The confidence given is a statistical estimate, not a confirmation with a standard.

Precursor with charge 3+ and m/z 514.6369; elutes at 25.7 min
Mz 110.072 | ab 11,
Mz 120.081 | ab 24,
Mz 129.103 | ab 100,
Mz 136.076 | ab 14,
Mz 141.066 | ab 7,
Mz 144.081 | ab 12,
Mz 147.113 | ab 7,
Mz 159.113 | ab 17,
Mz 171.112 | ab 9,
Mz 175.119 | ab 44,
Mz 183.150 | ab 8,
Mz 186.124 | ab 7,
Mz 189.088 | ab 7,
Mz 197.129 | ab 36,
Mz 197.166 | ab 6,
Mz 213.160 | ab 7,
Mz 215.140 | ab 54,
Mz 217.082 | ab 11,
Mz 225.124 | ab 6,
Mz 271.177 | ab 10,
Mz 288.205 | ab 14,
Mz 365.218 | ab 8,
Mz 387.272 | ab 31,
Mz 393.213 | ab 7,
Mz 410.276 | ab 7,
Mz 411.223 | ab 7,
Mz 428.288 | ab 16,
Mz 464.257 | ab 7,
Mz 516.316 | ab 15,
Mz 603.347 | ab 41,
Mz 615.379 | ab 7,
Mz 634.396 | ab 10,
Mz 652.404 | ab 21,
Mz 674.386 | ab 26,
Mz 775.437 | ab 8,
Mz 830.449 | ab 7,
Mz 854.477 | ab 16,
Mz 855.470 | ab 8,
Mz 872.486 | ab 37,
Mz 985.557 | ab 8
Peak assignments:
ion	m/z
y1	175.119
y2	288.205
y3	387.272
y4	516.316
y5	603.347
y6	674.386
y7	775.437
y8	872.486
y2-NH3	271.177
y8-H2O	854.477
b2-H2O	225.124
b4-H2O	411.223
b6-H2O	652.404
a2	215.140
int(SE-CO)	189.088
int(VI)	213.160
int(SE)	217.082
int(LSVK)	428.288
Candidate: ELSVKLPTASEVIR (high)
PTMs: none
Mass error: +4.2 ppm
Matched intensity: 53%
Cleavages seen: 8 of 13
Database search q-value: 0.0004
Species: Nitrospira moscoviensis
Neutral mass: 1540.889 Da
Order taken from the database: E1-L6

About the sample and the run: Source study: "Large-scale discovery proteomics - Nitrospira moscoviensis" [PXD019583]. Organism(s): Nitrospira moscoviensis. Recorded for this sample: strain: M-1; genome: NZ_CP011801.1; material: cells; medium: NOB mineral salts medium with nitrite; setting: membrane bioreactor, steady state; extract: membrane protein fraction (DDM solubilised). Enzyme used for proteolysis: trypsin. MS/MS acquired on Q Exactive.